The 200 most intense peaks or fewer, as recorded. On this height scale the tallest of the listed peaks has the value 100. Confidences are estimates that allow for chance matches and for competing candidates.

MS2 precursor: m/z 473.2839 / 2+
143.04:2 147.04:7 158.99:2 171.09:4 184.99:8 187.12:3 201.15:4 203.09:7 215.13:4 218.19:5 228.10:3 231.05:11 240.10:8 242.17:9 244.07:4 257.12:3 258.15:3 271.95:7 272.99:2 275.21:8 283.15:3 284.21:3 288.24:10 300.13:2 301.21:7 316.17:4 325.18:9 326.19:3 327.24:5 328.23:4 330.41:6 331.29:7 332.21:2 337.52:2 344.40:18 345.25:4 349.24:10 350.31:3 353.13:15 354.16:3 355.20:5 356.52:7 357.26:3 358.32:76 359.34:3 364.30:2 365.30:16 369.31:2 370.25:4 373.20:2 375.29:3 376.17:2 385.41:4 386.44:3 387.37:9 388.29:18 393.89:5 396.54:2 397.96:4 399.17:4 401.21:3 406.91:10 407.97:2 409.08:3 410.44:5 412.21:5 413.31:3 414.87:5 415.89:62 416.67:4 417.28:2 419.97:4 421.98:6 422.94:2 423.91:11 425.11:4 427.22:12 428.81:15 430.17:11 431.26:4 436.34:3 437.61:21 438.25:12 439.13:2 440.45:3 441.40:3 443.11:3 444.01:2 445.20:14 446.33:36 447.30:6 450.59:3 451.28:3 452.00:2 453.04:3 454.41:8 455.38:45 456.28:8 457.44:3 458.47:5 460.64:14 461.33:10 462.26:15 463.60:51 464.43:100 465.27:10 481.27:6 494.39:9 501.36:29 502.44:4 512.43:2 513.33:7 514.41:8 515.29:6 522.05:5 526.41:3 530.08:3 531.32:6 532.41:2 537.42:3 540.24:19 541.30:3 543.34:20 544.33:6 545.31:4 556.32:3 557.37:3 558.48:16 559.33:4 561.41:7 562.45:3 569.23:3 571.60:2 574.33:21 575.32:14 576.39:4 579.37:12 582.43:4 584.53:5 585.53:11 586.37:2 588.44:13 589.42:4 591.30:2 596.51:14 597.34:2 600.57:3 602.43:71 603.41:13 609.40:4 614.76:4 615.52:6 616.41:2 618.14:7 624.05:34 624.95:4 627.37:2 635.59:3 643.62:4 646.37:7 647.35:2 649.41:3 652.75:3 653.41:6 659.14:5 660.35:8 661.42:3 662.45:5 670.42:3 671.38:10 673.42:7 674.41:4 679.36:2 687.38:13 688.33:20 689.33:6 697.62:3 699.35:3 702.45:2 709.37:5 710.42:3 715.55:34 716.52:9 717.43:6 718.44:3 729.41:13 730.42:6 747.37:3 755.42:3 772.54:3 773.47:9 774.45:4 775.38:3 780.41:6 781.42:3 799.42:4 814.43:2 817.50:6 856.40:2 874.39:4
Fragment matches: 275.21 [y2], 388.29 [y3], 501.36 [y4], 602.43 [y5], 715.55 [y6], 358.32 [y6(2+)], 415.89 [y7(2+)], 231.05 [b2], 445.20 [b4], 671.38 [b6], 799.42 [b7], 427.22 [b4-H2O], 540.24 [b5-H2O], 653.41 [b6-H2O], 203.09 [a2], 316.17 [a3], 464.43 [prec-H2O(2+)], 502.44 [y4 isotope], 541.30 [b5-H2O isotope], 603.41 [y5 isotope], 716.52 [y6 isotope]
Putative peptide: DDLTLIKK (very strong)
Elemental formula: C42H76N10O14 | Monoisotopic mass: 944.5542 Da | Explained intensity: 31% | Bond coverage: 7 of 7 | Measured neutral mass: 944.553 Da | Order taken from the database: none

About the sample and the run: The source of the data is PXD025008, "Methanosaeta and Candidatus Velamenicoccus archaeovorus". Sample conditions: run type: fraction series; organism: Methanosaeta and Candidatus Velamenicoccus archaeovorus (enrichment culture); material: cells; medium: methanogenic medium with limonene as carbon source; extract: 10 000 S pellet (10kS cells); fraction: gel slice 04. Enzyme: trypsin. Spectra were recorded on LTQ Orbitrap Velos using CID fragmentation. The fragment scans are low resolution (about ±0.5 m/z).